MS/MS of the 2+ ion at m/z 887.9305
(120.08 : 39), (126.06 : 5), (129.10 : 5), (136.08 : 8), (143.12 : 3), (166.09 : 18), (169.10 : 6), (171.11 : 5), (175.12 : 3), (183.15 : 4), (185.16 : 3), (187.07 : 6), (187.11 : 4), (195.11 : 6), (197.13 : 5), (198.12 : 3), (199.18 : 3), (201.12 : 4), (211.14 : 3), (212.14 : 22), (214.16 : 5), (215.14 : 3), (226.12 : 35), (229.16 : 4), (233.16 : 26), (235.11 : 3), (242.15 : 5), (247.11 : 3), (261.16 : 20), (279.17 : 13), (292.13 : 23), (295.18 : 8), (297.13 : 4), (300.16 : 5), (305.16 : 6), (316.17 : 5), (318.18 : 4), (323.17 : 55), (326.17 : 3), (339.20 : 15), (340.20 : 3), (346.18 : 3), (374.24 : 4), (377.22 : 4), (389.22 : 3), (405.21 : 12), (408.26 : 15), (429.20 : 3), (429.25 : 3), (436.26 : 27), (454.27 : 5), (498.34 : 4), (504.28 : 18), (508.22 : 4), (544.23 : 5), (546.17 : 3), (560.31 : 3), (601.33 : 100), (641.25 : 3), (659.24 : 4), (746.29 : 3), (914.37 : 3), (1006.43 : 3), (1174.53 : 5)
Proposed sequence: FILGEEDDSPAPPQLF
Estimated probability: 0.99
PTMs: none; Formula: C82H119N17O27; Theoretical neutral mass: 1773.8461 Da; Precursor error: +0.2 ppm; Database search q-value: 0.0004; Protein match: Electrogenic sodium bicarbonate cotransporter 1 (Slc4a4, O88343); Termini: one end was not made by the enzyme; Order not fixed by the main ion series: F1-I2, G4-E5, E6-S9, P10-A11, P13-Q14
Ions assigned:
ion	m/z
y1+	166.09
y2+	279.17
y4+	504.28
y5+	601.33
b2+	261.16
b3+	374.24
b5+	560.31
b9+	1006.43
b11+	1174.53
y3-H2O+	389.22
a2+	233.16
internal LGE	300.16
internal PPQ	323.17
internal PQL	339.20
internal LGEE	429.20
internal PPQL	436.26
imm F	120.08

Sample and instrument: The biological material was derived from Mus musculus. The sample: material: kidney mitochondrial membranes; genotype: Ndufs4 knockout (-/-); health: Leigh syndrome model; time: age 4-5 weeks. Protein cleavage by trypsin. Spectra from Q Exactive HF, fragmentation method HCD.